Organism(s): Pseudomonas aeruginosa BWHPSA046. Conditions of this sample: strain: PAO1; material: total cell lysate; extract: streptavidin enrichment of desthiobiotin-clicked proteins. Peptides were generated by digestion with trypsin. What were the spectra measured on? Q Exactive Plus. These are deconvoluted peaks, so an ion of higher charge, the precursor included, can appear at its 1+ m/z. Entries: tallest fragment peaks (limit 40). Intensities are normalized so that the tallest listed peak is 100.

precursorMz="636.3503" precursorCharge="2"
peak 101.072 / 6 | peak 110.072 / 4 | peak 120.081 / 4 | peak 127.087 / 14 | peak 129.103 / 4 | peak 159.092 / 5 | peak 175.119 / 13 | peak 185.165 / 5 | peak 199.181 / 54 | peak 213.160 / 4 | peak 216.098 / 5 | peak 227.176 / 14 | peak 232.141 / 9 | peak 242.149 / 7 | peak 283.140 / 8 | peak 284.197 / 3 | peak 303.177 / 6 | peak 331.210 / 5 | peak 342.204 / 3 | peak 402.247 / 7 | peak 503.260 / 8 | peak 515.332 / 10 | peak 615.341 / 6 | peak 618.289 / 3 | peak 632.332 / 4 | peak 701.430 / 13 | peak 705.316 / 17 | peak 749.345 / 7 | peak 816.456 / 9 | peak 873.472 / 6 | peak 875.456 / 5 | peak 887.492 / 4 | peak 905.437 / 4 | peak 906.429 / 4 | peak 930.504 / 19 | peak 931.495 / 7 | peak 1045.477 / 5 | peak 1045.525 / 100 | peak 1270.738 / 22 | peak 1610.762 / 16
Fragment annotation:
- y(1), 175.119
- y(2), 232.141
- y(3), 331.210
- y(4), 402.247
- y(5), 515.332
- y(7), 701.430
- y(8), 816.456
- y(9), 873.472
- y(10), 930.504
- y(11), 1045.525
- b(2), 227.176
- b(3), 342.204
- a(2), 199.181
- internal-VI-28, 185.165
- internal-VI, 213.160
- internal-VIA, 284.197
Best match: LIDGGDSVIAVGR (confidence 99%)
Modifications: none
Formula: C54H94N16O19
Theoretical neutral mass: 1270.6881 Da
Error: -1.6 ppm
Backbone bonds with an ion: 10 of 12
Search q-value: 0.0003
Protein's organism: Pseudomonas aeruginosa
Observed mass: 1270.686 Da
Residues whose order the peaks leave open: S7-V8